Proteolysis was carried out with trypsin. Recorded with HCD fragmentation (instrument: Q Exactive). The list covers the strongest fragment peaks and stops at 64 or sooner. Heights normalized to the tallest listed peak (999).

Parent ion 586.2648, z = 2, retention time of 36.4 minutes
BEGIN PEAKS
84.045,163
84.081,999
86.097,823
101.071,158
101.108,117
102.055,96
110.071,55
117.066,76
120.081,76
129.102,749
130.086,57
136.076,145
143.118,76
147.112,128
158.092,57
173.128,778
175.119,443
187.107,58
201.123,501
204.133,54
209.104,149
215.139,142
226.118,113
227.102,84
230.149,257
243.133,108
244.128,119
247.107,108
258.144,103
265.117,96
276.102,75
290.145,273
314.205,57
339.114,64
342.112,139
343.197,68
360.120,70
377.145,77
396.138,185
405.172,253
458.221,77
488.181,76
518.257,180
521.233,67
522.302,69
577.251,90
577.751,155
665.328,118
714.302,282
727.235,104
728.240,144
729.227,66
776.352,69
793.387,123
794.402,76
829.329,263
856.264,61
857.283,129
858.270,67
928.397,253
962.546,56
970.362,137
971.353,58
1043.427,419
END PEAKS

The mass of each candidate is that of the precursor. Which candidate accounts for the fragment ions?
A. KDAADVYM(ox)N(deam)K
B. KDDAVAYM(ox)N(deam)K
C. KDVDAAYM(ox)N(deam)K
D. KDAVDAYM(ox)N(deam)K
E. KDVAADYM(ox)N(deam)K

C, namely KDVDAAYM(ox)N(deam)K. b and y ions that find a matching peak: 4 for A, 4 for B, 8 for C, 4 for D and 6 for E.

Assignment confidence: very likely, 85%
Assigned peaks: imm(K-NH3) = 84.081, a1 = 101.108, y1-H2O = 129.102, y1-NH3 = 130.086, imm(Y) = 136.076, y1 = 147.112, b2-H2O = 226.118, b2-NH3 = 227.102, b2 = 244.128, b3 = 343.197, b4 = 458.221, precursor-H2O++ = 577.251, precursor-NH3++ = 577.751, y6 = 714.302, y7 = 829.329, y8 = 928.397, y9 = 1043.427